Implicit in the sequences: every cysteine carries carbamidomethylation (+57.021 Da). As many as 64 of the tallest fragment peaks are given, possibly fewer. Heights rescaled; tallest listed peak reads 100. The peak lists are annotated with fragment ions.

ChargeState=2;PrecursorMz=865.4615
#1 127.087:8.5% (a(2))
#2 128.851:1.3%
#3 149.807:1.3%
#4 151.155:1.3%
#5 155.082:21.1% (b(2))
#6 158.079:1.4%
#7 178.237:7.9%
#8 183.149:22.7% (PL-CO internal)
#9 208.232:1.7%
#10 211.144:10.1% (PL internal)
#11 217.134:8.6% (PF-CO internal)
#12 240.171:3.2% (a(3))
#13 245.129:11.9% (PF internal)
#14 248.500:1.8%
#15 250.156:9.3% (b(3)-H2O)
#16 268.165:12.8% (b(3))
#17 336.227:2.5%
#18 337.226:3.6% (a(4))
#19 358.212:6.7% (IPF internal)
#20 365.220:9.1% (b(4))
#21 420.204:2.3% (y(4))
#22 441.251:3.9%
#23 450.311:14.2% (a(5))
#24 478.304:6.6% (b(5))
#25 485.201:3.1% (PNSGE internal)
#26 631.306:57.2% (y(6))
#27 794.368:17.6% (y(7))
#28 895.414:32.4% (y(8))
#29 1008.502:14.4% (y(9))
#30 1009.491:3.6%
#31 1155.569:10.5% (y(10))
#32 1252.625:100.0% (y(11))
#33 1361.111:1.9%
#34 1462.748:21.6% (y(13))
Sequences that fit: {"GPLPIPFITYPNSGEK": "99%"}
Modified residues: none
Mass error: -0.1 ppm
Matched intensity: 93%
Backbone bonds with an ion: 10 of 15
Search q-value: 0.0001

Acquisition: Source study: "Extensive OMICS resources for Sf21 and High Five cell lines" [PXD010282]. The study's record names Spodoptera frugiperda and Trichoplusia ni. The sample: strain: High Five; material: cells; extract: tryptic peptides, high pH reversed-phase prefractionated; method: MaxQuant Andromeda peak list, HCD FTMS. The peptides result from digestion with trypsin. Multiply charged fragments may be listed at their singly charged m/z, since the data were charge-deconvoluted.